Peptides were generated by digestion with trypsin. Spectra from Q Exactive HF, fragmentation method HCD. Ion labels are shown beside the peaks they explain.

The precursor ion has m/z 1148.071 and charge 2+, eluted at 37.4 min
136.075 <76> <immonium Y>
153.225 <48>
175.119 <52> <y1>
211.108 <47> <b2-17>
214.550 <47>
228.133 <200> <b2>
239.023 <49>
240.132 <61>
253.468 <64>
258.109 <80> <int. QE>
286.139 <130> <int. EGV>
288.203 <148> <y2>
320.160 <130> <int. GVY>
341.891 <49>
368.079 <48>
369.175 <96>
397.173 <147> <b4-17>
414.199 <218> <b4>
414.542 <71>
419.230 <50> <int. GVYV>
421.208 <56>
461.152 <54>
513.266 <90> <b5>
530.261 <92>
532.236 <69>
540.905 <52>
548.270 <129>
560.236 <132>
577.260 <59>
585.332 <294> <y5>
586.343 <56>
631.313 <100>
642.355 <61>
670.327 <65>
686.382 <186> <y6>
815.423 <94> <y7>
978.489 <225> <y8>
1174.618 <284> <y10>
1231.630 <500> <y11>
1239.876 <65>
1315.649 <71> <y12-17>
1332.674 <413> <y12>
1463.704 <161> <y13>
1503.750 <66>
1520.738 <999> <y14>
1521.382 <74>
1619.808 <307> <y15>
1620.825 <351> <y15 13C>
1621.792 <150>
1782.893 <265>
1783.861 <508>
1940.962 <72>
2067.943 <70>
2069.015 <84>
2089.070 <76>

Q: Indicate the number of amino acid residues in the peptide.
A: Peptide length = 21 residues.

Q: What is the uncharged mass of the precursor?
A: The neutral mass is 2294.127 Da, from (m/z − 1.00728) × 2.

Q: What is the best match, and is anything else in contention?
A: VQEGVYVGMTGPVYETPAEIR (99%)

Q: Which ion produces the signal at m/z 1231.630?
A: m/z 1231.630 is due to y11, that is, the last 11 residues (GPVYETPAEIR), charge 1+.

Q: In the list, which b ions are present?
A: b2, b4 and b5.

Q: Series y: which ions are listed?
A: y1, y2, y5, y6, y7, y8, y10, y11, y12, y13, y14 and y15.